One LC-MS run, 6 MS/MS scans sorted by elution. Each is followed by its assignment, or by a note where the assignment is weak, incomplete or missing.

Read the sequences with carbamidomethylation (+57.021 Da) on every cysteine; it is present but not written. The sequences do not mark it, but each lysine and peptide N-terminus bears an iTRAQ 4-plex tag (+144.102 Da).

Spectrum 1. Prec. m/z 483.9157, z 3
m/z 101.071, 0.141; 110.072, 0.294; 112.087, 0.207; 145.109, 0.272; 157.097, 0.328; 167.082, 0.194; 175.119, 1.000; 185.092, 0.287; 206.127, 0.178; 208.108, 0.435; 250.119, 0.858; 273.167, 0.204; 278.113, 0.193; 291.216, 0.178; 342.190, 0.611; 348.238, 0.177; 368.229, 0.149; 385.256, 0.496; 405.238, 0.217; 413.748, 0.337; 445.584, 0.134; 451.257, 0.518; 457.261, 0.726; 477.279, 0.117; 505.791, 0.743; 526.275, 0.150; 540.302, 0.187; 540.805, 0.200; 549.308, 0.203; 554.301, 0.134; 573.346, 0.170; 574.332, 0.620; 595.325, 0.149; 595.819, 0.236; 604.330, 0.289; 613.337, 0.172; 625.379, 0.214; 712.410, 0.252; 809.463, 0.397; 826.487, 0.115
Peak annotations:
mz,ion
175.119,y1 +R
385.256,y3 +PI
826.487,y7
413.748,y7^2
457.261,y8^2 +S
505.791,y9^2 +P
273.167,b1 +Q
368.229,y3-NH3
625.379,y5-NH3
712.410,y6-NH3
809.463,y7-NH3
405.238,y7-NH3^2
540.302,y10-H3PO4^2
342.190,b2-H3PO4
526.275,b4-H3PO4
451.257,parent-H3PO4^3
157.097,int. PS-CO
167.082,int. PS-H2O
185.092,int. PS
101.071,imm. Q
112.087,imm. R-NH3
145.109,cleaved tag
540.805,y10-H3PO4^2 13C
Peptide: QS(+79.97)PSPSTRPIR (almost certain)
Modified residues: phosphorylation on S2
Formula: C55[13C]3H101N19[15N]O21P
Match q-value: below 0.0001
Measured neutral mass: 1448.725 Da

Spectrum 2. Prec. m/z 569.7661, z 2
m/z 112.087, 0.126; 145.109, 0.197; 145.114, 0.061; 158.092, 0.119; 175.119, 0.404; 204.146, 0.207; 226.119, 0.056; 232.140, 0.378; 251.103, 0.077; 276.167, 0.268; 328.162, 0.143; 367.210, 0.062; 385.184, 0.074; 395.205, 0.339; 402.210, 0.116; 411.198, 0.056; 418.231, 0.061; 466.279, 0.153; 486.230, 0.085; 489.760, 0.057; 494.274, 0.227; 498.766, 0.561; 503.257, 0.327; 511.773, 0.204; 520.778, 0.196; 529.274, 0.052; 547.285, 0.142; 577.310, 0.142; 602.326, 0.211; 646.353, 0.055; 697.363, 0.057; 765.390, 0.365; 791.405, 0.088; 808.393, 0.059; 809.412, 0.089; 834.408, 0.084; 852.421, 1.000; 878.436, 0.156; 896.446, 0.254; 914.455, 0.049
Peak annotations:
mz,ion
175.119,y1 +R
276.167,y2 +T
232.140,b1 +S
395.205,b2 +Y
494.274,b3 +V
158.092,y1-NH3
547.285,y5-H3PO4
646.353,y6-H3PO4
809.412,y7-H3PO4
577.310,b4-H2O
765.390,b6-H3PO4
204.146,a1
367.210,a2
466.279,a3
520.778,parent-H3PO4^2
112.087,imm. R-NH3
145.109,cleaved tag
Peptide: SYVTTS(+79.97)TR (more likely than not); else SYVT(+79.97)TSTR (less likely); else SYVTT(+79.97)STR (less likely)
Measured neutral mass: 1137.518 Da

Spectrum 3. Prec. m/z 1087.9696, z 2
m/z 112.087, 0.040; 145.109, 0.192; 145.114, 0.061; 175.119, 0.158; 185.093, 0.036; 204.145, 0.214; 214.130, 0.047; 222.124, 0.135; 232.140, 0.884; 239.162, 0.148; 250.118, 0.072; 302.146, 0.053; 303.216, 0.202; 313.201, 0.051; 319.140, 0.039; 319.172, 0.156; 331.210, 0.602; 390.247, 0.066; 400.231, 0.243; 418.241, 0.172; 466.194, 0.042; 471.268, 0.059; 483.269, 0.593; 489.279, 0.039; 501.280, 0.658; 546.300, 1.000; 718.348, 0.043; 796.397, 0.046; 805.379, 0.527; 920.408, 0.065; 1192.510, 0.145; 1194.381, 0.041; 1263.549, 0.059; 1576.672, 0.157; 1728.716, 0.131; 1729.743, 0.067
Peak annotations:
mz,ion
175.119,y1 +R
319.172,y3 +GS
418.241,y4 +V
489.279,y5 +A
546.300,y6 +G
718.348,y8 +GD
805.379,y9 +S
920.408,y10 +D
1192.510,y13 +GSQ
1263.549,y14 +A
1576.672,y17 +PSE
232.140,b1 +S
331.210,b2 +V
302.146,y3-NH3
471.268,y5-H2O
313.201,b2-H2O
400.231,b3-H3PO4
501.280,b4-H3PO4
204.145,a1
303.216,a2
185.093,int. PS
112.087,imm. R-NH3
145.109,cleaved tag
Peptide: SVS(+79.97)TPSEAGSQDSGDGAVGSR (highly likely); else SVST(+79.97)PSEAGSQDSGDGAVGSR (less likely)
Modified residues: phosphorylation on S3
Formula: C79[13C]3H136N26[15N]O40P
Measured neutral mass: 2173.925 Da

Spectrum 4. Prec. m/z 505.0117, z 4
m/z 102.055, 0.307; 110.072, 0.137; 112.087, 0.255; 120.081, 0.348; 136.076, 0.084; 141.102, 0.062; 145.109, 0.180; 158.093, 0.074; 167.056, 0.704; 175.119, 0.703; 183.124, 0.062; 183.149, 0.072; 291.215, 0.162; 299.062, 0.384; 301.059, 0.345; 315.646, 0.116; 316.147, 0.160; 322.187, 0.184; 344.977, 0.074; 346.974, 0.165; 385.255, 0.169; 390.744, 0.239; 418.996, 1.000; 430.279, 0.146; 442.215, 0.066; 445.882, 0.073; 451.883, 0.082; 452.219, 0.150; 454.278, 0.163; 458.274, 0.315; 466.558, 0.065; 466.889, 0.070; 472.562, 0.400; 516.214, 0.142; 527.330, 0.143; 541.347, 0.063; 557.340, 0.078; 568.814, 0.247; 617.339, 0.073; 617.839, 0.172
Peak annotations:
mz,ion
175.119,y1 +R
430.279,y4 +ALA
527.330,y5 +P
390.744,y7^2 +PR
458.274,b3 +EAL
557.340,b4 +V
158.093,y1-NH3
568.814,y11-H3PO4^2
617.339,y12-H3PO4^2
102.055,imm. E
112.087,imm. R-NH3
145.109,cleaved tag
Peptide: EALVEPASES(+79.97)PRPALAR (more likely than not); else EALVEPAS(+79.97)ESPRPALAR (less likely)
Measured neutral mass: 2016.018 Da

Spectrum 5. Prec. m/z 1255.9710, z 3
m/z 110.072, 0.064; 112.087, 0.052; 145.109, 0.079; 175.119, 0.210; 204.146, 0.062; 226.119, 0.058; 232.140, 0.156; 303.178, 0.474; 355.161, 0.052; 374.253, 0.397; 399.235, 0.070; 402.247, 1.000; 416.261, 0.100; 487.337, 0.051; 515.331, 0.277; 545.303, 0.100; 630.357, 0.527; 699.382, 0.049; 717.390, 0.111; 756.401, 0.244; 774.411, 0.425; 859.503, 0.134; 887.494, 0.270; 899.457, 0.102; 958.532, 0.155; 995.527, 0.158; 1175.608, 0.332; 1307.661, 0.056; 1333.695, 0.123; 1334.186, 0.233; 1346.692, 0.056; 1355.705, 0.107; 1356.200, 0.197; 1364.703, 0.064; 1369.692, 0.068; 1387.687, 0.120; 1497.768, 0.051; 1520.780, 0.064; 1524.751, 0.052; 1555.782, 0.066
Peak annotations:
mz,ion
175.119,y1 +R
416.261,y3 +LQ
545.303,y4 +E
899.457,y7 +PQE
1175.608,y9 +YI
1387.687,y11 +PD
1524.751,y12 +H
995.527,y16^2
232.140,b1 +S
303.178,b2 +A
402.247,b3 +V
515.331,b4 +L
630.357,b5 +D
717.390,b6 +S
774.411,b7 +G
887.494,b8 +L
958.532,b9 +A
399.235,y3-NH3
1355.705,y24-H3PO4^2
699.382,b6-H2O
756.401,b7-H2O
204.146,a1
374.253,a3
487.337,a4
859.503,a8
226.119,int. PQ
355.161,int. PQE
110.072,imm. H
112.087,imm. R-NH3
145.109,cleaved tag
1356.200,y24-H3PO4^2 13C
Peptide: SAVLDSGLAPPGEAVTS(+79.97)PVRLHPDYIPQEELQR (highly likely); else SAVLDSGLAPPGEAVT(+79.97)SPVRLHPDYIPQEELQR (less likely)
Modified residues: phosphorylation on S17
Formula: C160[13C]3H262N44[15N]O55P
Measured neutral mass: 3764.891 Da

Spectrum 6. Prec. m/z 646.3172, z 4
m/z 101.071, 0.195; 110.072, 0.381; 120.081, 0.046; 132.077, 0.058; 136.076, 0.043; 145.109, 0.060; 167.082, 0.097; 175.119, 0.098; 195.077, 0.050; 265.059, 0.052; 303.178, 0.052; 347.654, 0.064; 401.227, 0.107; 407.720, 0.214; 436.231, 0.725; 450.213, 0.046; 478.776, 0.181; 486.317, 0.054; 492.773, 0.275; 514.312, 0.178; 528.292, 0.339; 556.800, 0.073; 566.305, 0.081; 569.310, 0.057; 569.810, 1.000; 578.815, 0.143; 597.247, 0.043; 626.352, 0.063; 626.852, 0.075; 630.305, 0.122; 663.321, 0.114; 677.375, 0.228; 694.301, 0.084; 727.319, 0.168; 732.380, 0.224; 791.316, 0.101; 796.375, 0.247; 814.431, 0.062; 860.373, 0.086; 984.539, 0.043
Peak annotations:
mz,ion
175.119,y1 +R
303.178,y2 +Q
450.213,y3 +M(+15.99)
597.247,y4 +M(+15.99)
694.301,y5 +P
347.654,y5^2
401.227,b3 +QGA
514.312,b4 +I
677.375,b5 +Y
814.431,b6 +H
407.720,b6^2
436.231,b7^2 +G
984.539,b8 +L
492.773,b8^2
528.292,b9^2 +A
578.815,b10^2 +T
630.305,y5-CH4SO
860.373,y7-H3PO4
569.810,b10-H2O^2
626.352,b11-H2O^2
486.317,a4
265.059,int. PS(+79.97)
101.071,imm. Q
110.072,imm. H
136.076,imm. Y
145.109,cleaved tag
626.852,b11-H2O^2 13C
Peptide: QGAIYHGLATLLNQPS(+79.97)PM(+15.99)M(+15.99)QR (highly likely)
Modified residues: phosphorylation on S16, oxidation on M18 and oxidation on M19
Formula: C105[13C]3H177N31[15N]O35PS2
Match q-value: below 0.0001
Measured neutral mass: 2581.240 Da

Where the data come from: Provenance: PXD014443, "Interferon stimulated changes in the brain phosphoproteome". The sample was obtained from Mus musculus. Sample conditions: material: primary astrocytes; extract: singly phosphorylated peptides; fraction: 2. Cleaved with trypsin. Spectra from Q Exactive.